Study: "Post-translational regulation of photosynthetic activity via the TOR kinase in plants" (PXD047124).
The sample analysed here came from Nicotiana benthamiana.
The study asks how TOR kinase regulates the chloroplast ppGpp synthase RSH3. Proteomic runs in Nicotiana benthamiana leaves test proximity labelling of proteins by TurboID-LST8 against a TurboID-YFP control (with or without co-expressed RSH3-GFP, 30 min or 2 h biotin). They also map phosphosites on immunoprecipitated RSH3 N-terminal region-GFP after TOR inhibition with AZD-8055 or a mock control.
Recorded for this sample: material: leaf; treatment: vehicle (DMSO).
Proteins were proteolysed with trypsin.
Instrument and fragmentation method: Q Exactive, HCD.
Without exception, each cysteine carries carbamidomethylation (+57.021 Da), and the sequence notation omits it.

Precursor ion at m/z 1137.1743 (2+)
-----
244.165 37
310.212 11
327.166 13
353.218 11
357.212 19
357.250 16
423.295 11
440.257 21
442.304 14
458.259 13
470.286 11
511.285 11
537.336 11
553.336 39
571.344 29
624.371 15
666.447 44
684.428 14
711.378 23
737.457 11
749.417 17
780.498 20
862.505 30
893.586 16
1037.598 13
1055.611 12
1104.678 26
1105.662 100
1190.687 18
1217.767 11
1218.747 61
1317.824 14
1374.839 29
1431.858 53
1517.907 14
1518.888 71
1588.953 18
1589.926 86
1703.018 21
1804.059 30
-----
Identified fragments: {"y2": 244.165, "y3": 357.250, "y7": 780.498, "y8": 893.586, "y10": 1105.662, "y11": 1218.747, "y12": 1317.824, "y13": 1374.839, "y14": 1431.858, "y15": 1518.888, "y16": 1589.926, "y17": 1703.018, "y18": 1804.059, "b6": 571.344, "b7": 684.428, "b12": 1055.611, "b4-H2O": 353.218, "b6-H2O": 553.336, "b8-H2O": 737.457, "b12-H2O": 1037.598, "int(VLP)": 310.212, "int(LSGV)": 357.212, "int(PVLL)": 423.295}
Best hit: LLSGVTIASGGVLPN[+0.9840]INPVLLPK
How sure: confident
Modified residues: deamidation on N15 | Formula: C105H181N25O30 | Precursor mass error: -2.9 ppm | Backbone bonds with an ion: 13 of 22 | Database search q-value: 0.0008 | Precursor neutral mass: 2272.334 Da